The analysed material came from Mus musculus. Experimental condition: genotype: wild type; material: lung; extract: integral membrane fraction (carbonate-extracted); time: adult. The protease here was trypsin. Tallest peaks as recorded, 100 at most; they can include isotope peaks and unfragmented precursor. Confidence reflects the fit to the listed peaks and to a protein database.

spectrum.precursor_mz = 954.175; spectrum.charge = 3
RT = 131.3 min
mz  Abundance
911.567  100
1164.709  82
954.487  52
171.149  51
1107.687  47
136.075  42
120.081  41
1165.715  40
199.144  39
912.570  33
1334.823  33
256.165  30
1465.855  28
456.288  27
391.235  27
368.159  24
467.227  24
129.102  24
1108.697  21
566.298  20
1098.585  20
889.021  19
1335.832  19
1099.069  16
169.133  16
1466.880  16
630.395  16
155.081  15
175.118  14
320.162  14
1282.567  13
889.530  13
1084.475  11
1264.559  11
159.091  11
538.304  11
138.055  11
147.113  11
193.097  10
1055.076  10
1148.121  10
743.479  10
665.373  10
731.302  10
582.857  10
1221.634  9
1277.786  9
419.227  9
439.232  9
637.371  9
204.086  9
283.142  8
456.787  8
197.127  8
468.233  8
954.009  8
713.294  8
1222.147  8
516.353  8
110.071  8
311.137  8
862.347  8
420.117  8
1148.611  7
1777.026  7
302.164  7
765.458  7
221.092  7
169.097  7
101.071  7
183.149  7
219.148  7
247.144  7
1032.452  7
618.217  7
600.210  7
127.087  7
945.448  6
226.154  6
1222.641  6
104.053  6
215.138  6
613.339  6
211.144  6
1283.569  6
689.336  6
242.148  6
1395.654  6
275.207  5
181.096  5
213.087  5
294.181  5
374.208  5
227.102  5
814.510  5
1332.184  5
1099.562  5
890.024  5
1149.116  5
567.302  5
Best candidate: VVGYFVSGC(cam)DPTIMGIGPVPAINGALKK, 99%
Monoisotopic mass: 2859.5027 Da | Explained intensity: 80% | Backbone bonds with an ion: 20 of 27 | From protein: 3-ketoacyl-CoA thiolase, mitochondrial (Acaa2, Q8BWT1) | Organism: Mus musculus | Observed mass: 2859.503 Da | Order not shown by the fragments: G8-D10, P11-T12, P18-V19, G24-L26
Interpreted peaks: 147.113 y1 | 275.207 y2 | 516.353 y5 | 630.395 y6 | 743.479 y7 | 814.510 y8 | 911.567 y9 | 456.288 y9^2 | 1107.687 y11 | 1164.709 y12 | 582.857 y12^2 | 1277.786 y13 | 1334.823 y14 | 1465.855 y15 | 1777.026 y18 | 889.021 y18^2 | 1055.076 y21^2 | 1098.585 y22^2 | 1148.121 y23^2 | 1221.634 y24^2 | 199.144 b2 | 256.165 b3 | 419.227 b4 | 566.298 b5 | 665.373 b6 | 1084.475 b10 | 1282.567 b12 | 1395.654 b13 | 129.102 y1-18 | 1264.559 b12-18 | 171.149 a2 | 391.235 a4 | 538.304 a5 | 637.371 a6 | 127.087 internal GP-28 | 155.081 internal GP | 169.097 internal PA | 169.133 internal PV-28 | 193.097 internal GY-28 | 197.127 internal PV | 213.087 internal DP | 215.138 internal TI | 219.148 internal FV-28 | 221.092 internal GY | 242.148 internal GAL | 247.144 internal FV | 283.142 internal YF-28 | 294.181 internal PVP | 311.137 internal YF | 320.162 internal VGY | 368.159 internal GYF | 420.117 internal SGC(cam)D | 467.227 internal VGYF | 613.339 internal PTIMGI | 104.053 Imm-M | 120.081 Imm-F | 136.075 Imm-Y | 456.787 y9^2 iso1 | 468.233 internal VGYF iso1 | 567.302 b5 iso1 | 889.530 y18^2 iso1 | 890.024 y18^2 iso2 | 912.570 y9 iso1 | 1108.697 y11 iso1 | 1165.715 y12 iso1 | 1283.569 b12 iso1 | 1335.832 y14 iso1